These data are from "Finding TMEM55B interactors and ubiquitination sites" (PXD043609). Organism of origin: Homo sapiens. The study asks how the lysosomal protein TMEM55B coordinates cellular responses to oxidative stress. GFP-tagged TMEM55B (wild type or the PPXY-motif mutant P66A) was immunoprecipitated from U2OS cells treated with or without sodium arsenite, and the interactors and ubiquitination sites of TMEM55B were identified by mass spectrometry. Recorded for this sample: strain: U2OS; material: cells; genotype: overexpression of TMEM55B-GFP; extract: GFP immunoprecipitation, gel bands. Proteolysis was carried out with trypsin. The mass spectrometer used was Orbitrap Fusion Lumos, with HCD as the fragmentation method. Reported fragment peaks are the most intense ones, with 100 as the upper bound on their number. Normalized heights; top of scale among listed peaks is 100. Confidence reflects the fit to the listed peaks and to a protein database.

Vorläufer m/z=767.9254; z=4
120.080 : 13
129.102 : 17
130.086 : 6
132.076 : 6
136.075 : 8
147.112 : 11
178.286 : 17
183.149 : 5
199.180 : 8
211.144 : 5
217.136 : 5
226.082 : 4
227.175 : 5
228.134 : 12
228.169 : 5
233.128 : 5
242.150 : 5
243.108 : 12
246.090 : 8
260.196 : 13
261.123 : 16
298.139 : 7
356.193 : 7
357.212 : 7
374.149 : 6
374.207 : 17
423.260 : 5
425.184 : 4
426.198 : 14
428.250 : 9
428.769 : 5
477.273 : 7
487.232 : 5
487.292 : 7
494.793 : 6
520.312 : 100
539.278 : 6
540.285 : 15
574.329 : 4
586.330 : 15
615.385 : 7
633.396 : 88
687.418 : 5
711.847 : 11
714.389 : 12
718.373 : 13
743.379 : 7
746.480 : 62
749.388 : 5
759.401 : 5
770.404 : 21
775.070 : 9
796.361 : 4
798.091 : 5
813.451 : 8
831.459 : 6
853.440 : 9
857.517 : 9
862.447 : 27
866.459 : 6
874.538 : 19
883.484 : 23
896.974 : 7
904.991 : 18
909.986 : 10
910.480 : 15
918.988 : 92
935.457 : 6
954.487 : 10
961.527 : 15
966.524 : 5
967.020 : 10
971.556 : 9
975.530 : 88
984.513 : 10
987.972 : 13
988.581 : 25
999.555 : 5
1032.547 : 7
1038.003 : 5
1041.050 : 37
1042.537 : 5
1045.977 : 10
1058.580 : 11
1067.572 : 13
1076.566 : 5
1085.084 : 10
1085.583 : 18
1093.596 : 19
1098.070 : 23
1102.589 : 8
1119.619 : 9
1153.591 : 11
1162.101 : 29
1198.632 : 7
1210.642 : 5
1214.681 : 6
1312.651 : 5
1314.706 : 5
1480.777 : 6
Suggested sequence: VKELGENLPIEDRETIIMNQILPYIK (confidence 0.99)
Modifications: none; Elemental formula: C138H230N34O42S; Cleavages seen: 15 of 25; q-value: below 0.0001; Protein match: Serine/threonine-protein phosphatase 2A 65 kDa regulatory subunit A beta isoform (PPP2R1B, P30154); Residues: 318-343; Protein's organism: Homo sapiens; Neutral mass: 3067.672 Da; Residues whose order the peaks leave open: V1-K2, L4-N7, P9-T15
Peak identities: 129.102 [y1-H2O], 130.086 [y1-NH3], 136.075 [immonium Y], 147.112 [y1], 199.180 [int(II-CO)], 211.144 [b2-NH3], 227.175 [int(II)], 228.134 [int(NL)], 228.169 [b2], 233.128 [int(PY-CO)], 242.150 [int(QI)], 243.108 [int(NQ)], 246.090 [int(MN)], 260.196 [y2], 261.123 [int(PY)], 356.193 [int(NQI)], 357.212 [b3], 374.149 [int(MNQ)], 374.207 [int(LPY)], 423.260 [y3], 428.250 [int(KELG)], 487.232 [int(IMNQ)], 487.292 [int(ILPY)], 494.793 [y8 2+], 520.312 [y4], 633.396 [y5], 746.480 [y6], 770.404 [b7], 775.070 [b20 3+], 853.440 [b15-H2O 2+], 857.517 [y7-NH3], 862.447 [b15 2+], 866.459 [b8-NH3], 874.538 [y7], 883.484 [b8], 909.986 [b16-H2O 2+], 910.480 [b16-NH3 2+], 918.988 [b16 2+], 966.524 [b17-H2O 2+], 967.020 [b17-NH3 2+], 971.556 [y8-NH3], 975.530 [b17 2+], 988.581 [y8], 1041.050 [b18 2+], 1085.084 [y18-NH3 2+], 1085.583 [y18-NH3 2+ isotope], 1093.596 [y18 2+], 1098.070 [b19 2+], 1102.589 [y9-NH3], 1119.619 [y9], 1153.591 [b20-NH3 2+], 1162.101 [b20 2+], 1314.706 [b23-H2O 2+]